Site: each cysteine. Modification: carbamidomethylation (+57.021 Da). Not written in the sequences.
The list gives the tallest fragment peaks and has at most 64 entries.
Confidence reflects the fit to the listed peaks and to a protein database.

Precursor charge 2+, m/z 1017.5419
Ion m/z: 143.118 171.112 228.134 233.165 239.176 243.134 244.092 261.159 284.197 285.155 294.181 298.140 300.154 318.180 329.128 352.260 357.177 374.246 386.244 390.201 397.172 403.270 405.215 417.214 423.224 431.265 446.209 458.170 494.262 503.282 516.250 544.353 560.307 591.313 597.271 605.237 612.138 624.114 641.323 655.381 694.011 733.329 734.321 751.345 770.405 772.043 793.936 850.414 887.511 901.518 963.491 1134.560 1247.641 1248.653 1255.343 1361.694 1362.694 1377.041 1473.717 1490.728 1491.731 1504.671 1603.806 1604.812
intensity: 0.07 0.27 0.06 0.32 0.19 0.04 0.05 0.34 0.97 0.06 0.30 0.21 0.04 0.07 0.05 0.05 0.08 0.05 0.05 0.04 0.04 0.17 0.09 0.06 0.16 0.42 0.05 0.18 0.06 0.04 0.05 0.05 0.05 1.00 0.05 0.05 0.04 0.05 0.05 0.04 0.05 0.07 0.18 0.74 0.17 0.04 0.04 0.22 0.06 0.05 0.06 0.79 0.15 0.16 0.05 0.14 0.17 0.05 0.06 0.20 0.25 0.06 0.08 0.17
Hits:
1) GILFIENIGNLVCPAEFK (99%)
Molecular formula: C94H148N22O26S | Calculated monoisotopic mass: 2033.0656 Da | Matched intensity: 85% | Bond coverage: 14 of 17 | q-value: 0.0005 | Organism: Acetivibrio thermocellus | Precursor neutral mass: 2033.069 Da | Order taken from the database: G1-I2, G9-N10, F17-K18
Peak annotations: 143.118 (a2) | 171.112 (b2) | 228.134 (int. NI) | 233.165 (int. LF-CO) | 243.134 (int. IE) | 244.092 (int. EN) | 261.159 (int. LF) | 284.197 (b3) | 285.155 (int. NIG) | 294.181 (y2) | 298.140 (int. PAE) | 329.128 (int. CPA) | 357.177 (int. IEN) | 374.246 (int. ILF) | 390.201 (int. FIE) | 403.270 (a4) | 405.215 (y3-H2O) | 423.224 (y3) | 431.265 (b4) | 458.170 (int. CPAE) | 494.262 (y4) | 503.282 (int. LFIE) | 544.353 (b5) | 591.313 (y5) | 655.381 (b6-H2O) | 733.329 (y6-H2O) | 734.321 (y6-NH3) | 751.345 (y6) | 770.405 (b7-NH3) | 850.414 (y7) | 963.491 (y8) | 1134.560 (y10) | 1247.641 (y11) | 1248.653 (y11 13C) | 1361.694 (y12) | 1362.694 (y12 13C) | 1473.717 (y13-NH3) | 1490.728 (y13) | 1491.731 (y13 13C) | 1603.806 (y14)

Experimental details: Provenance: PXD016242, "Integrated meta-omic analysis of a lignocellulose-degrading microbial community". Experimental condition: organism: SEM1b microbial consortium (Ruminiclostridium thermocellum, Coprothermobacter proteolyticus, Methanothermobacter thermautotrophicus and others); material: cells from culture; medium: spruce cellulose medium; time: 13 h. The sample was digested using trypsin. Mass spectrometer Q Exactive, fragmentation HCD.